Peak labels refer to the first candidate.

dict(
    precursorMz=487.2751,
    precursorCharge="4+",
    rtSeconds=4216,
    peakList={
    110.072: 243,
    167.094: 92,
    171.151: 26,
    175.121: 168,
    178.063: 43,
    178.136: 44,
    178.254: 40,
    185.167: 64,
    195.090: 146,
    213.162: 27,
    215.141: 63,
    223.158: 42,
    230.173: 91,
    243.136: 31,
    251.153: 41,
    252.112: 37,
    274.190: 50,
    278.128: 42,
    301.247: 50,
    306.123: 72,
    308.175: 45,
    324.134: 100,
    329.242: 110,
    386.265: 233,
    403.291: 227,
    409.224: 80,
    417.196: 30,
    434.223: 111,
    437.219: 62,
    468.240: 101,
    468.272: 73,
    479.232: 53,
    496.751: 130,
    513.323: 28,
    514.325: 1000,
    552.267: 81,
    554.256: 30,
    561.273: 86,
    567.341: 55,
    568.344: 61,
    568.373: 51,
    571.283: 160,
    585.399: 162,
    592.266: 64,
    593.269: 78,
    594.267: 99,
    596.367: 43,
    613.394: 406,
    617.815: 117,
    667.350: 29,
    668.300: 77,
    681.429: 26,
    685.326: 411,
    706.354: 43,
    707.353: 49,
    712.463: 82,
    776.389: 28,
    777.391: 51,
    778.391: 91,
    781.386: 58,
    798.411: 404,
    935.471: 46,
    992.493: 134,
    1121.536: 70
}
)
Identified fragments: y1 +R = 175.12, y2 +V = 274.19, y3 +C(cam) = 434.22, y4 +H = 571.28, y5 +N = 685.33, y6 +L = 798.41, y7 +H = 935.47, y7++ = 468.24, y8 +G = 992.49, y8++ = 496.75, y9 +E = 1121.54, y9++ = 561.27, y10++ +L = 617.82, y11++ +V = 667.35, b1 +(tmt)-V = 329.24, b2 +G = 386.27, b3 +Q = 514.33, b4 +V = 613.39, b5 +V = 712.46, y3-NH3 = 417.20, y4-NH3 = 554.26, y5-NH3 = 668.30, y6-NH3 = 781.39, y9-H2O++ = 552.27, b4-NH3 = 596.37, a1 = 301.25, a4 = 585.40, internal-GH-CO = 167.09, internal-VL-CO = 185.17, internal-GH = 195.09, internal-VL = 213.16, internal-LE-CO = 215.14, internal-HL-CO = 223.16, internal-LE = 243.14, internal-HL = 251.15, internal-NH = 252.11, internal-EGH-H2O = 306.12, internal-GHL = 308.18, internal-EGH = 324.13, internal-LEGH = 437.22, H immonium = 110.07, intact tag = 230.17
Hits:
- (tmt)-VGQVVLEGHLNHC(cam)VR, firm
Molecular formula: C81[13C]4H141N26[15N]O23S
Theoretical neutral mass: 1945.0519 Da
Cleavages seen: 14 of 14
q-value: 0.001
Observed mass: 1945.071 Da
Stretches of unproven order: none

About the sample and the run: Sample source (organism): Desulfitobacterium hafniense DCB-2. Conditions of this sample: strain: DCB-2; material: cells; extract: OFF-Gel peptide fraction; fraction: 10. Proteins were subjected to digestion with trypsin. The spectra come from Orbitrap Fusion Lumos, and fragmentation was by HCD.